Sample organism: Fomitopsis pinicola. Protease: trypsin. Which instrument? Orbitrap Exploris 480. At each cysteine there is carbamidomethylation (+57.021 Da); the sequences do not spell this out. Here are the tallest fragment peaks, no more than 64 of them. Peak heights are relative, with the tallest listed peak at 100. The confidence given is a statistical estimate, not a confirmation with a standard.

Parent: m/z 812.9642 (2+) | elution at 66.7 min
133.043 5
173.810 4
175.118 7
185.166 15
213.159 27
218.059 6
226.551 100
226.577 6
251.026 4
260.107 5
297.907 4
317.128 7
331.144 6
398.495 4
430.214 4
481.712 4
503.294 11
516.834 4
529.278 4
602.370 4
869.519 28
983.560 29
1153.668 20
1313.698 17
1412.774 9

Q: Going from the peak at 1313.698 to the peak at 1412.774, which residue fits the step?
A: gap=99.076; residue=valine (V); residue mass=99.068

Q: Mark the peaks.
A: 983.56 = y9; 869.52 = y8; 213.16 = b2; 1153.67 = y11; 1313.70 = y12; 185.17 = a2; 503.29 = y4; 1412.77 = y13; 317.13 = internal VCG; 175.12 = y1; 331.14 = internal CGL; 218.06 = internal CG; 133.04 = imm. C(cam); 260.11 = internal VC; 602.37 = y5; 529.28 = b5; 430.21 = internal VCGL

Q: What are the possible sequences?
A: IVVCGLNGPIVTQVR
Probability: 99%

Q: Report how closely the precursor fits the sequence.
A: Using the theoretical m/z of 812.9638, one obtains an error of +0.5 ppm.